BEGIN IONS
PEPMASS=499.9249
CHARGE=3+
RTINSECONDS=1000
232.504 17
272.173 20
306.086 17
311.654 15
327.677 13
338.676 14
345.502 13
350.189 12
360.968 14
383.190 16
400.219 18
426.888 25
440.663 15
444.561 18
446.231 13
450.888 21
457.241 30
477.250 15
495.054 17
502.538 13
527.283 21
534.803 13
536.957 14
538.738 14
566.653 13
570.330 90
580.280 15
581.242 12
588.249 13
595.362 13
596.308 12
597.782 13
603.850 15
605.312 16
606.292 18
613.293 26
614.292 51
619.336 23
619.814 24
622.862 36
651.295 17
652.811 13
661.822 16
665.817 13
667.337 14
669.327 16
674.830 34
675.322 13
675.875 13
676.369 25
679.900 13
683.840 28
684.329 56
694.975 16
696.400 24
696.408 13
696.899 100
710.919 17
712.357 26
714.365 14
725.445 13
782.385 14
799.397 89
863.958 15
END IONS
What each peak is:
m/z 613.293: y5
m/z 712.357: y6 +V
m/z 799.397: y7 +S
m/z 400.219: b4
m/z 457.241: b5 +G
m/z 570.330: b6 +I
m/z 350.189: b7^2 +E
m/z 683.840: b13^2
m/z 383.190: b4-NH3
m/z 674.830: b13-H2O^2
m/z 675.322: b13-NH3^2
ID: AKEAGIESVNHTEL
Assignment confidence: 99%
Modifications: none
Monoisotopic mass: 1496.7471 Da
Backbone bonds with an ion: 7 of 13
Observed mass: 1496.753 Da

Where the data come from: The material is from Mus musculus. Sample details: material: liver; extract: endogenous peptide extract. The samples were not digested with a protease. MS/MS acquired on timsTOF HT.